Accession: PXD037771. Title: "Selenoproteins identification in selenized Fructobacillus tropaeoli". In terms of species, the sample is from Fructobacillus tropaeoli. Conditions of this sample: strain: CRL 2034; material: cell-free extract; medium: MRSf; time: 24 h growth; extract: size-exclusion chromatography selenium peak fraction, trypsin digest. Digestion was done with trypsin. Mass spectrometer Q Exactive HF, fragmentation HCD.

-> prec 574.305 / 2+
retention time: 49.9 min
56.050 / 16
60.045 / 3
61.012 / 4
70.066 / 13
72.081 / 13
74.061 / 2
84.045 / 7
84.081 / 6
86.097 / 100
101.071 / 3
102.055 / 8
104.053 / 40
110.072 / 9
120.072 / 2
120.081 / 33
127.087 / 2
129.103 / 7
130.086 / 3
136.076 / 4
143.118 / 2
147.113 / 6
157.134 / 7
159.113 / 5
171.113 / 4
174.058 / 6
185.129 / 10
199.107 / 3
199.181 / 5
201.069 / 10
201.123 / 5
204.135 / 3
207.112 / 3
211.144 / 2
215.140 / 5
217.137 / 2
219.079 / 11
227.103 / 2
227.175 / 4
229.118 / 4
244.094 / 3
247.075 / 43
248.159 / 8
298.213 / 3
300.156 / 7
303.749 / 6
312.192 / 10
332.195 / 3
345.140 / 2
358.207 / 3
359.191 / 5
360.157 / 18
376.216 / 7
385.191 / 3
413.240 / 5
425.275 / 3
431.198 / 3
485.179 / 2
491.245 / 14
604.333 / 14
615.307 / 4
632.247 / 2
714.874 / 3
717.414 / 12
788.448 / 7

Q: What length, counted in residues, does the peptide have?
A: 10 amino acid residues.

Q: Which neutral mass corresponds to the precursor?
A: 1146.595 Da, i.e. (m/z − 1.00728) × 2.

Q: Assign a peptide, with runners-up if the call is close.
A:
1) MDLALIDQTK	99%

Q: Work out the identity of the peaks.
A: Imm-L/I = 86.097, b2 = 247.075, Imm-M = 104.053, b3 = 360.157, y4 = 491.245, y5 = 604.333, y6 = 717.414, a2 = 219.079, int LA = 185.129, y2 = 248.159, y1-H2O = 129.103, int LA-CO = 157.134, y7 = 788.448, Imm-Q-NH3 = 84.045, int DLA = 300.156, y3 = 376.216, y1 = 147.113, Imm-K-NH3 = 84.081, int DL-CO = 201.123, int DLAL = 413.240, int LI-CO = 199.181, y3-NH3 = 359.191, int DL = 229.118, int LI = 227.175, b4 = 431.198, int DQ = 244.094, y1-NH3 = 130.086, int LAL = 298.213, Imm-Q = 101.071, y3-H2O = 358.207, Imm-T = 74.061, int DQT = 345.140
Likely interfering peptide: SEMHFLSFEGPEGAGK [z=3] - y2 = 204.135, y4 = 332.195, b4 = 485.179, y7 = 615.307, b5 = 632.247